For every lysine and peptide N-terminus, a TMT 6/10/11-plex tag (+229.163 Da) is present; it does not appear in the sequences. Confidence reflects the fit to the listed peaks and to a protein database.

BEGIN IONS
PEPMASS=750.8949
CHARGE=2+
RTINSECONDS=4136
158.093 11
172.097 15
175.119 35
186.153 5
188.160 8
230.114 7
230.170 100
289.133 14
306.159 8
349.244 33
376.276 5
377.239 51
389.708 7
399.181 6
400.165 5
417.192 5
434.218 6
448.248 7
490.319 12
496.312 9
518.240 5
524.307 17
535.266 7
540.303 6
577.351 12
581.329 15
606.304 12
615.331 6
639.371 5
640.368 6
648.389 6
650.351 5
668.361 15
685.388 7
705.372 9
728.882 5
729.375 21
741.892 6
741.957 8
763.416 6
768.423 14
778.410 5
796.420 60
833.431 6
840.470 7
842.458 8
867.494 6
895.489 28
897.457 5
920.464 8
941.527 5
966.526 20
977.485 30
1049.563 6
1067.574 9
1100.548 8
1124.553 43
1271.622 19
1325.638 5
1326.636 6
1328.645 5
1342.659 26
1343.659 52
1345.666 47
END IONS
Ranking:
#1 FFGSQVATQMR (99%)
Monoisotopic mass: 1499.7758 Da
Mass error: -0.4 ppm
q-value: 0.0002
Species: Drosophila melanogaster
Observed mass: 1499.775 Da
Order taken from the database: none
Peak annotations: 158.093 = y1-NH3, 175.119 = y1, 230.114 = int. TQ, 230.170 = cleaved tag, 289.133 = y2-NH3, 306.159 = y2, 349.244 = a1, 377.239 = b1, 417.192 = y3-NH3, 434.218 = y3, 496.312 = a2, 518.240 = y4-NH3, 524.307 = b2, 535.266 = y4, 581.329 = b3, 606.304 = y5, 640.368 = a4, 650.351 = b4-H2O, 668.361 = b4, 705.372 = y6, 741.892 = precursor-H2O++, 768.423 = a5, 778.410 = b5-H2O, 796.420 = b5, 833.431 = y7, 867.494 = a6, 895.489 = b6, 920.464 = y8, 966.526 = b7, 977.485 = y9, 1049.563 = b8-H2O, 1067.574 = b8, 1124.553 = y10
Probable second peptide in the scan: EAGQNIVIYEGGVVM[Oxidation]AQAR (3+, m/z 750.73): 615.331 = b4, 729.375 = b5, 842.458 = b6, 941.527 = b7

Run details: The sample was taken from Drosophila melanogaster. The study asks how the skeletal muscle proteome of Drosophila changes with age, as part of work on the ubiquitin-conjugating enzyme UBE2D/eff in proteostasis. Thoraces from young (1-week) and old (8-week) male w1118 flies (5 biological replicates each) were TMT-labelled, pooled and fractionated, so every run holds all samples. The sample: run type: fraction series; strain: w1118; material: thorax (skeletal muscle), male; mixed conditions: age 1 week and 8 weeks; fraction: 12. The digest was prepared with trypsin. For these measurements the instrument was Orbitrap Fusion and fragmentation was done by HCD.